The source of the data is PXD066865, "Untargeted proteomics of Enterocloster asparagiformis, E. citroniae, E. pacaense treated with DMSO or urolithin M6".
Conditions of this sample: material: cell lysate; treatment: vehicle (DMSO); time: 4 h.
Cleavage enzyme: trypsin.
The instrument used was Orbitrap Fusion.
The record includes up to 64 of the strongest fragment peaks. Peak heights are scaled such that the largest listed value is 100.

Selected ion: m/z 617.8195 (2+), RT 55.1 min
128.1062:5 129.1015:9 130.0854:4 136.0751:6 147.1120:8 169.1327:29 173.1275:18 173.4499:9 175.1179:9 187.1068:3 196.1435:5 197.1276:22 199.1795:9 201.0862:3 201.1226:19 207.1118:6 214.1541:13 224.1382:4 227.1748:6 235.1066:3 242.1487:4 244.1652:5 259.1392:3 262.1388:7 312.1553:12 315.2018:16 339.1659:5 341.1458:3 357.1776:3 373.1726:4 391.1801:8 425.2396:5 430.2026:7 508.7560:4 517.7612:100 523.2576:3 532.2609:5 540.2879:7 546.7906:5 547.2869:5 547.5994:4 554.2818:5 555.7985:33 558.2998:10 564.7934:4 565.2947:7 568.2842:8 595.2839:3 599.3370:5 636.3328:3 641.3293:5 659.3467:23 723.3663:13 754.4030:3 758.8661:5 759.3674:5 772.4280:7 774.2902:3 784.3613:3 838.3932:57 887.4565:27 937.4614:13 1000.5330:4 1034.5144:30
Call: VTPVDSASYPAK
Probability: 99%
Mods: none; Intensity explained: 57%; Taxon: [Clostridium] asparagiforme; Measured neutral mass: 1233.624 Da; Stretches of unproven order: S8-Y9, P10-A11
What each peak is:
* 147.1120 = y1
* 315.2018 = y3
* 565.2947 = y5
* 636.3328 = y6
* 723.3663 = y7
* 838.3932 = y8
* 937.4614 = y9
* 1034.5144 = y10
* 517.7612 = y10 2+
* 568.2842 = y11 2+
* 201.1226 = b2
* 129.1015 = y1-H2O
* 130.0854 = y1-NH3
* 547.2869 = y5-H2O
* 508.7560 = y10-H2O 2+
* 173.1275 = a2
* 169.1327 = int PV-CO
* 197.1276 = int PV
* 312.1553 = int PVD
* 373.1726 = int VDSA
* 136.0751 = Imm-Y